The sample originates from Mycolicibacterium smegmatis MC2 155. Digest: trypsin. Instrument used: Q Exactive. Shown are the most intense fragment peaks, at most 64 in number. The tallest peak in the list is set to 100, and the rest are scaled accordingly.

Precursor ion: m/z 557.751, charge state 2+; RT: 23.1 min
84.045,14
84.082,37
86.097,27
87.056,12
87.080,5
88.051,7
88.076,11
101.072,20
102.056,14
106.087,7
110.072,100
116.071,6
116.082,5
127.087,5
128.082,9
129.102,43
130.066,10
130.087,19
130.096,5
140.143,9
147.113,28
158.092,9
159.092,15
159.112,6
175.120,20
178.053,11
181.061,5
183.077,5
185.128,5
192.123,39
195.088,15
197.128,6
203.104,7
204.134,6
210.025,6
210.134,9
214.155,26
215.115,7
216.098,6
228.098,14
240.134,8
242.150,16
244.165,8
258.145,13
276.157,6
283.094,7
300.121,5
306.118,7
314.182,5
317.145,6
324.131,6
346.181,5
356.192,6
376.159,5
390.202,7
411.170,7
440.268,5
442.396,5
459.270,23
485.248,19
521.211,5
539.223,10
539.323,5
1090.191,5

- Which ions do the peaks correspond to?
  {"84.05": "imm E-H2O", "84.08": "imm K-NH3", "87.06": "imm N", "101.07": "imm Q", "102.06": "imm E", "110.07": "imm H", "129.10": "y1-H2O", "130.09": "y1-NH3", "147.11": "y1", "159.09": "imm W", "195.09": "b2", "258.15": "y2-H2O", "276.16": "y2", "306.12": "b3-H2O", "324.13": "b3", "390.20": "y3", "521.21": "b5-H2O", "539.22": "b5"}

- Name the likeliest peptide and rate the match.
  HGESQWNEK - 99%

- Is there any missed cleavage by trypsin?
  None present.

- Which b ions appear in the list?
  b2, b3 and b5.

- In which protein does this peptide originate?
  2,3-bisphosphoglycerate-dependent phosphoglycerate mutase (gpmA, A0QR00), residues 9 to 17.